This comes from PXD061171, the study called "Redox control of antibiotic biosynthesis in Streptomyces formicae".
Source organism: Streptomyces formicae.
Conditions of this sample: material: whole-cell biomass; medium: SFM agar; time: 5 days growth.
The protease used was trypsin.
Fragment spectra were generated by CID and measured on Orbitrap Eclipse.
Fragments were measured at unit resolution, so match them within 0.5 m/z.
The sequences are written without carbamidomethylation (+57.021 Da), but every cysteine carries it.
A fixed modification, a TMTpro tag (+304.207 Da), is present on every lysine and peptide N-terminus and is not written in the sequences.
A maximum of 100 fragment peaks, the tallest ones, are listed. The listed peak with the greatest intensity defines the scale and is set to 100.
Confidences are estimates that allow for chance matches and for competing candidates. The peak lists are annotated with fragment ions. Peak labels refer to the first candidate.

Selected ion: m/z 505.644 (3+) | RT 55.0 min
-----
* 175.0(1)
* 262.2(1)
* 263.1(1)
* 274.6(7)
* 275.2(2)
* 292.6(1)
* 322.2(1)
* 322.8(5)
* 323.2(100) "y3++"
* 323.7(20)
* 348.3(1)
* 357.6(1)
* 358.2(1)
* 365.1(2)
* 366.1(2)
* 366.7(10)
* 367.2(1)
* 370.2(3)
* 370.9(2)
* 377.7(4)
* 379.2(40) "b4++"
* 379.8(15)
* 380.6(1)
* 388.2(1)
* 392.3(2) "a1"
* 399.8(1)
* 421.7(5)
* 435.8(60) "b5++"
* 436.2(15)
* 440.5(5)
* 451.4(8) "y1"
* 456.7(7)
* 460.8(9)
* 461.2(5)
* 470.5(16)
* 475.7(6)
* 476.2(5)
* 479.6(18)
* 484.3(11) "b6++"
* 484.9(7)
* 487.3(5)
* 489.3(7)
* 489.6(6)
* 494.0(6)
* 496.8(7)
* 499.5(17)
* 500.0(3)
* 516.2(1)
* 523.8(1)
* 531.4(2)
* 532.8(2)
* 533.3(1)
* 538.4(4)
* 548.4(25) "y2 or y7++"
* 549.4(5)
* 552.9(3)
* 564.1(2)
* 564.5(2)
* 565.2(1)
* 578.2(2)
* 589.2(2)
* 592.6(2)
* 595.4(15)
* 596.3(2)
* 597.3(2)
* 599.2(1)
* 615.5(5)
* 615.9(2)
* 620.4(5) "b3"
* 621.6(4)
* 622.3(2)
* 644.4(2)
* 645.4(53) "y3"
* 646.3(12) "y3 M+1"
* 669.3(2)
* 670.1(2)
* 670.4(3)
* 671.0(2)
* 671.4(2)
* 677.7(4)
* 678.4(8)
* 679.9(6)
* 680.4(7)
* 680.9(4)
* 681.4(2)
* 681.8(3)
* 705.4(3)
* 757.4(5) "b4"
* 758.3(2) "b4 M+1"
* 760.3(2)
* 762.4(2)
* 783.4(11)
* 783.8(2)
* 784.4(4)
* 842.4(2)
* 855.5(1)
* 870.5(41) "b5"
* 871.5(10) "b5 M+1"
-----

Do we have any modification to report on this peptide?
The answer is no.

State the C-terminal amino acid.
Lysine, i.e. K.

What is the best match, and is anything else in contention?
1. DVTHLPPK - secure, 99%

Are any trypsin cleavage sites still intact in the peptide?
No missed cleavages.

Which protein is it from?
Sn-glycerol-3-phosphate ABC transporter ATP-binding protein UgpC (ugpC, A0ABY3WX98), residues 68 to 75; it is shared, with other genes numbering 1.

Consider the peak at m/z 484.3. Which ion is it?
m/z 484.3 represents b6++, namely the first 6 residues (DVTHLP), charge 2+.